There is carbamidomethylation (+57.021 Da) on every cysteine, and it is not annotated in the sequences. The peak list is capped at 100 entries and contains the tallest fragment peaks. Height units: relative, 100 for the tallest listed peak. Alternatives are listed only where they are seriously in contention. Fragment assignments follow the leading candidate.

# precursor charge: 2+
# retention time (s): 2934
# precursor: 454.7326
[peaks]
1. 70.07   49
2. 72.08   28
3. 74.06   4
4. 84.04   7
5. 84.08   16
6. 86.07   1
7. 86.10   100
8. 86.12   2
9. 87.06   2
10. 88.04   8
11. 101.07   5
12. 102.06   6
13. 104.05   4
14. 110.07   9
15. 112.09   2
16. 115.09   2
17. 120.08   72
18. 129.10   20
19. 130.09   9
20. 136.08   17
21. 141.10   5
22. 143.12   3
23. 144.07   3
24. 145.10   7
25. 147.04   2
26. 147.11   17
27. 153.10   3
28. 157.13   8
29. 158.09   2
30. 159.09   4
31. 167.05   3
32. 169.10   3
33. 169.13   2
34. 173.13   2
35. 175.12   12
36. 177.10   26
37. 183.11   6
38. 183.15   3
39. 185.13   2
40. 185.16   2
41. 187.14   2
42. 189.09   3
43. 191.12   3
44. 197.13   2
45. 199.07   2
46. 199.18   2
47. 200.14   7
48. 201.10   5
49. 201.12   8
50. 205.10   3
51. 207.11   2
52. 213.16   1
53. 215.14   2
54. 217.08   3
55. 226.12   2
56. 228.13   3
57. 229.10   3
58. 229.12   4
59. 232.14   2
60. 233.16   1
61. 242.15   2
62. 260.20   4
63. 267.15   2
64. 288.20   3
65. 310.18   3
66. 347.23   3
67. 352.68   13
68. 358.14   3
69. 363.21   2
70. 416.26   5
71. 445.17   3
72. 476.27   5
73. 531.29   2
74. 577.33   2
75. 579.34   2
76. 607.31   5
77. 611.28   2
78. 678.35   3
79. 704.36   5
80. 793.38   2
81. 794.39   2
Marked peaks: 147.11 [y1], 260.20 [y2], 347.23 [y3], 476.27 [y4], 607.31 [y5], 704.36 [y6], 352.68 [y6++], 205.10 [b2], 129.10 [y1-H2O], 130.09 [y1-NH3], 177.10 [a2], 173.13 [int(SL-CO)], 183.11 [int(SL-H2O)], 189.09 [int(ES-CO)], 199.07 [int(ES-H2O)], 201.10 [int(PM-CO)], 201.12 [int(SL)], 217.08 [int(ES)], 229.10 [int(PM)], 358.14 [int(PME)], 445.17 [int(PMES)], 70.07 [imm(P)], 84.04 [imm(E-H2O)], 84.08 [imm(K-NH3)], 86.10 [imm(L/I)], 102.06 [imm(E)], 104.05 [imm(M)], 120.08 [imm(F)]
Call: GFPMESLK (confidence 0.99)
Modifications: none | Chemical formula: C41H65N9O12S | Monoisotopic mass: 907.4473 Da | Error: +3.6 ppm | Cleavages seen: 6 of 7 | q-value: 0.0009 | Source protein: Semialdehyde dehydrogenase NAD-binding domain-containing protein (PANT1444_LOCUS19411, A0A7S0I1P1) | Residues: 31-38

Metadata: Species: Phaeocystis antarctica. Proteolytic enzyme: trypsin. Instrument used: Q Exactive.